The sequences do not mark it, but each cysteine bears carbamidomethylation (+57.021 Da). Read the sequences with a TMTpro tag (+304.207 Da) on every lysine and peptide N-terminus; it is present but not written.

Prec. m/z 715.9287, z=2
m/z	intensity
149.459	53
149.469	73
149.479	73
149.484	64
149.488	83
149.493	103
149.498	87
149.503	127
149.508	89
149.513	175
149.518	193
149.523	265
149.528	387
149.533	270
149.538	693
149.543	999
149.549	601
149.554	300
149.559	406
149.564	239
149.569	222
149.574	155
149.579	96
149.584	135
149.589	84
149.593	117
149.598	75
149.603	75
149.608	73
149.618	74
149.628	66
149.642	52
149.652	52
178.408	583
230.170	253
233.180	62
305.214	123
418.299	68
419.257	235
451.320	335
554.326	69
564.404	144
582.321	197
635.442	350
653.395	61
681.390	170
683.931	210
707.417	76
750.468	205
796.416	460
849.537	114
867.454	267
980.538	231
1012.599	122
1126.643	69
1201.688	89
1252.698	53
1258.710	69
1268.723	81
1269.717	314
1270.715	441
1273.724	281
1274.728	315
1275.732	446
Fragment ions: 451.32 is y1, 564.40 is y2, 635.44 is y3, 750.47 is y4, 849.54 is y5, 1012.60 is y6, 419.26 is b1, 582.32 is b2, 681.39 is b3, 796.42 is b4, 867.45 is b5, 980.54 is b6, 554.33 is a2, 653.40 is a3, 707.42 is parent-NH3 2+, 305.21 is whole tag
Sequences that fit:
  NYVDALK - 0.99
Theoretical neutral mass: 1429.8426 Da
Share of listed intensity explained: 24%
Backbone bonds with an ion: 6 of 6
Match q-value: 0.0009
Protein match: Rho guanine nucleotide exchange factor 10 (ARHGEF10, O15013)
Precursor neutral mass: 1429.843 Da

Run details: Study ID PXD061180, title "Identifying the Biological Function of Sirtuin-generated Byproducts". The biological material was derived from Homo sapiens. Sample conditions: strain: HCT116; material: cell lysate; extract: soluble fraction after 48-58 °C heat gradient; multiplexed treatments: water control, O-acetyl-ADP-ribose, ADP-ribose, nicotinamide, NAD, AMP (1 mM each). Proteolysis: trypsin. The spectra come from Orbitrap Fusion Lumos, and fragmentation was by HCD.